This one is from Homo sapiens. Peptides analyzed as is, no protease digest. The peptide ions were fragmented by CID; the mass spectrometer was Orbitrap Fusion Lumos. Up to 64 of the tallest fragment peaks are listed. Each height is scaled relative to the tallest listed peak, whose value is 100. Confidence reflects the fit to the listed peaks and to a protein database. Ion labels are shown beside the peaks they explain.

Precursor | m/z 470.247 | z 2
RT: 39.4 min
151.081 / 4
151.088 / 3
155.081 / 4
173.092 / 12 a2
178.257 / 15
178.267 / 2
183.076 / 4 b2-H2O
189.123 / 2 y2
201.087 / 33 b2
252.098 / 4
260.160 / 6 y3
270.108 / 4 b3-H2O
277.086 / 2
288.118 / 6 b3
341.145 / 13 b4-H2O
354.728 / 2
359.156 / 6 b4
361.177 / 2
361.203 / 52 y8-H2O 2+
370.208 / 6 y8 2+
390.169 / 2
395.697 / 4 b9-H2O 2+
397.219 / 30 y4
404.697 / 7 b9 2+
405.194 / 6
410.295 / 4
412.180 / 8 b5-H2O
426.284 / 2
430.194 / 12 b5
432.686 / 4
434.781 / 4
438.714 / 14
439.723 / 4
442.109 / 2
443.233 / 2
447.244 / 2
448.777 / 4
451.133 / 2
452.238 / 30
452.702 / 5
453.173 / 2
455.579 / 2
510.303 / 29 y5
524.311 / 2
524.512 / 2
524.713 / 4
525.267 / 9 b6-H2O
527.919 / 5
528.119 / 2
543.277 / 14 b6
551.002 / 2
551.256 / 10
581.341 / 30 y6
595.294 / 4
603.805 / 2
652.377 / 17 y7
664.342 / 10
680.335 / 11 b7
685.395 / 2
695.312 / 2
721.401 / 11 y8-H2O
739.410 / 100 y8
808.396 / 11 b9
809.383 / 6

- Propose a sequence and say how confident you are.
  AESAALHAGL
Est. probability: 99%
Competing matches: none found

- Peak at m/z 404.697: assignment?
  The ion b9 2+ accounts for m/z 404.697: the first 9 residues (AESAALHAG), charge 2+.

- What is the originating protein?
  Transforming acidic coiled-coil-containing protein 1 (TACC1, O75410), residues 757 to 766.